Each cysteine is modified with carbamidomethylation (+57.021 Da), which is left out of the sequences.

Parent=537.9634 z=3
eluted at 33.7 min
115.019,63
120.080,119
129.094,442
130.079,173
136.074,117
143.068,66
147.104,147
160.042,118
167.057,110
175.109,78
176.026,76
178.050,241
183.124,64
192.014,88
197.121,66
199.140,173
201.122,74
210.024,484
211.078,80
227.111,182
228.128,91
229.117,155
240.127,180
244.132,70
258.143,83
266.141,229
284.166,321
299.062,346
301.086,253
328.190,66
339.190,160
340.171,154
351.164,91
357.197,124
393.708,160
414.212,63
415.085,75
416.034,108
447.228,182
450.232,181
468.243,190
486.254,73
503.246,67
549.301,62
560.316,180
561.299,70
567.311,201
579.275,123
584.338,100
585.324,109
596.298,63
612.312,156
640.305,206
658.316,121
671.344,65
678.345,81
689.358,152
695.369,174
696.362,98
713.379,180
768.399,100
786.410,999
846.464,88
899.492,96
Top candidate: EKVEVQLPELYHK
ID confidence: firm, 99%
Precursor error: +1.0 ppm
Share of listed intensity explained: 38%
Backbone bonds with an ion: 9 of 12
Source protein: Voltage-gated potassium channel subunit beta-1 (Kcnab1, P63143)
Protein positions: 257-269
Taxon: Mus musculus
Neutral mass: 1610.868 Da
Explained peaks:
y2+ 284.166
y3+ 447.228
y4+ 560.316
y5+ 689.358
y6+ 786.410
y6++ 393.708
y7+ 899.492
b2+ 258.143
b4+ 486.254
b5+ 585.324
b6+ 713.379
y5-H2O+ 671.344
y6-H2O+ 768.399
b4-H2O+ 468.243
b5-H2O+ 567.311
b6-H2O+ 695.369
internal LYH 414.212
internal PELY 503.246
internal PELYH 640.305
immonium Y 136.074

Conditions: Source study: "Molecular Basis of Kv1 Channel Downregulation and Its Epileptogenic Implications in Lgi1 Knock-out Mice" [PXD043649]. The sample was obtained from Mus musculus. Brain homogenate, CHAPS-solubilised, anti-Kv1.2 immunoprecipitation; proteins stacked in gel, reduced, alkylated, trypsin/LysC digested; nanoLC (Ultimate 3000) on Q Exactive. The sample: extract: anti-Kv1.2 immunoprecipitate (CHAPS-solubilised). Proteolytic enzyme: trypsin. Mass spectrometer used: Q Exactive.